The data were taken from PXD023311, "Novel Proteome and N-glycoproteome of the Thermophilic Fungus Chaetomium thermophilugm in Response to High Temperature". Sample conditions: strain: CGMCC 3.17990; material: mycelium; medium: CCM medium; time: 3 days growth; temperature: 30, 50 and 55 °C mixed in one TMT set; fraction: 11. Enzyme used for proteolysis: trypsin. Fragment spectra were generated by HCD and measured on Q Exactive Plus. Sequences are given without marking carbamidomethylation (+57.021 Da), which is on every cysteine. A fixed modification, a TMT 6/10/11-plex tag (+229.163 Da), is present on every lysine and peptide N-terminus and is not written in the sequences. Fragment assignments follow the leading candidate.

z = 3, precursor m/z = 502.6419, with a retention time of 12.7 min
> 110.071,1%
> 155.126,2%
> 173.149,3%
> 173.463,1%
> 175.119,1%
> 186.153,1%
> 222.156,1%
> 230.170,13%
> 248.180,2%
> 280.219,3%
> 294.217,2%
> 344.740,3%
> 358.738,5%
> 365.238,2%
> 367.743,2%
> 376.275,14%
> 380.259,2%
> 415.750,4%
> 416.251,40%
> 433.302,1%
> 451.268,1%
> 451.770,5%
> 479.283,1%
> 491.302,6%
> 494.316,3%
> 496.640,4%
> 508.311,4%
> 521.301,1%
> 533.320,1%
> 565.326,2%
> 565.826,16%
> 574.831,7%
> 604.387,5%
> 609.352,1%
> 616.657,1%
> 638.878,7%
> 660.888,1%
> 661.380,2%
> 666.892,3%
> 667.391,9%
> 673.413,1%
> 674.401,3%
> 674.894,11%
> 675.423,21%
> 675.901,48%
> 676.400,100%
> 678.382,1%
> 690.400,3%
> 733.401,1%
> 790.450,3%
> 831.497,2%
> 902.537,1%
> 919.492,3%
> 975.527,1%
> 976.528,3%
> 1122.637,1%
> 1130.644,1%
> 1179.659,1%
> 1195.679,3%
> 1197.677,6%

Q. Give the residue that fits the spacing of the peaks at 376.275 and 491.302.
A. Delta = 115.027; match: aspartate (D) (residue mass 115.027).

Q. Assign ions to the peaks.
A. y1 +K 376.28, y2 +D 491.30, y3 +L 604.39, y4 +A 675.42, y5 +D 790.45, y6 +E 919.49, b1²⁺ +K 294.22, b2²⁺ +E 358.74, b3 +D 831.50, b3²⁺ 416.25, b4 +A 902.54, b4²⁺ 451.77, b5²⁺ +L 508.31, b6 +D 1130.64, b6²⁺ 565.83, precursor-H2O³⁺ 496.64, tag ion 230.17

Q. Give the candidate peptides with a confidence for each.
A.
- KEDALDK, confident

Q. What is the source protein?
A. Uncharacterized protein (CTHT_0035080, G0S6P1, Chaetomium thermophilum), residues 56 to 62.